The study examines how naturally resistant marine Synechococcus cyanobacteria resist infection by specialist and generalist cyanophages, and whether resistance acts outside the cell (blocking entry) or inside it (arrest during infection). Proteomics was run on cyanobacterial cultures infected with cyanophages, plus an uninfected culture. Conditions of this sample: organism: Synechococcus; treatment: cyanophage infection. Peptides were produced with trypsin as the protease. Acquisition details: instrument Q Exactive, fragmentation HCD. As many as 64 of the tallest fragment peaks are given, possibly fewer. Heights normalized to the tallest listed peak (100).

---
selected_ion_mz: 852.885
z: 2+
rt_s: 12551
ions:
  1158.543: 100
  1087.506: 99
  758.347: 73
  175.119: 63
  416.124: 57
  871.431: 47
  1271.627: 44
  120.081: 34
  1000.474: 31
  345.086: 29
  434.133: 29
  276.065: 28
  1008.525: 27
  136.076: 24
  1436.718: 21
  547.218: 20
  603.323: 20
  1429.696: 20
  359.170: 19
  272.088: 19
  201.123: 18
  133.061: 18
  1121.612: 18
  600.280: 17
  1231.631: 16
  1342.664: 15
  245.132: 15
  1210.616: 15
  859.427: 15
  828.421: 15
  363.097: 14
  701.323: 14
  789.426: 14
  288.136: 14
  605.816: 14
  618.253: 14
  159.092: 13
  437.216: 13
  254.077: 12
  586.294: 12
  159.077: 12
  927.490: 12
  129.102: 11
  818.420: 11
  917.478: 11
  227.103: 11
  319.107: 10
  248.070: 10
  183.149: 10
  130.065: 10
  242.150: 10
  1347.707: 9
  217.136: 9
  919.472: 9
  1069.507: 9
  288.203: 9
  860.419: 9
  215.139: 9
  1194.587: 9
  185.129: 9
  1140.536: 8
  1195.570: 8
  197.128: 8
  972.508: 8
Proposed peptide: DC[+57.0215]SALASEIGTYFDR - firm
Modified residues: carbamidomethylation on C2; Chemical formula: C72H109N19O27S; Calculated mass: 1703.7461 Da; Share of listed intensity explained: 63%; Neutral mass: 1703.755 Da; Specificity: one end was not made by the enzyme
Identified fragments:
175.12 y1
437.22 y3
600.28 y4
701.32 y5
758.35 y6
871.43 y7
1000.47 y8
1087.51 y9
1158.54 y10
1271.63 y11
1342.66 y12
1429.70 y13
276.07 b2
363.10 b3
434.13 b4
547.22 b5
618.25 b6
1140.54 y10-H2O
345.09 b3-H2O
416.12 b4-H2O
248.07 a2
159.08 internal SA
185.13 internal AL
319.11 internal C[+57.0215]SA
120.08 F immonium
136.08 Y immonium